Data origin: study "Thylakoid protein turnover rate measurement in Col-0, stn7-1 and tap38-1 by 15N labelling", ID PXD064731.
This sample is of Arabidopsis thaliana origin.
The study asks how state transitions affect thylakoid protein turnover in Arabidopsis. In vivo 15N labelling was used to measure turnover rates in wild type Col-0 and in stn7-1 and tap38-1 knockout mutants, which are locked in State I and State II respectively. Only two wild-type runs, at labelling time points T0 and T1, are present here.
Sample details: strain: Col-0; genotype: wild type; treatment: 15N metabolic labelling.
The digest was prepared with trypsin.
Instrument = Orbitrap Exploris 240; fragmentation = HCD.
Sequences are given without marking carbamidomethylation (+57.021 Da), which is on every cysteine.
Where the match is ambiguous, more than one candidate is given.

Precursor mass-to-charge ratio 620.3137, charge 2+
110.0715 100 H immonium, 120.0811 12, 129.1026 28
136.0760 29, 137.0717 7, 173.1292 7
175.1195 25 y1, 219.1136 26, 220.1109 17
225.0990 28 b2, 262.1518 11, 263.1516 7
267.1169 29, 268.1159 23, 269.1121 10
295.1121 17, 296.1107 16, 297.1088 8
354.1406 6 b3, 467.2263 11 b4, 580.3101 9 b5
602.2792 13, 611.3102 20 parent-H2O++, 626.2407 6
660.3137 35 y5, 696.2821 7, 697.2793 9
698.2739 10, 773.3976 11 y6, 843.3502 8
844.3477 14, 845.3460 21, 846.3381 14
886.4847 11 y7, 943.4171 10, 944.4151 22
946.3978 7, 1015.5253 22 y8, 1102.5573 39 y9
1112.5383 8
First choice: HSELIPCLDR
Estimated confidence: 0.50
Also possible: HSEIIPCLDR 0.50
Leucine and isoleucine cannot be told apart here.
Measured neutral mass: 1238.613 Da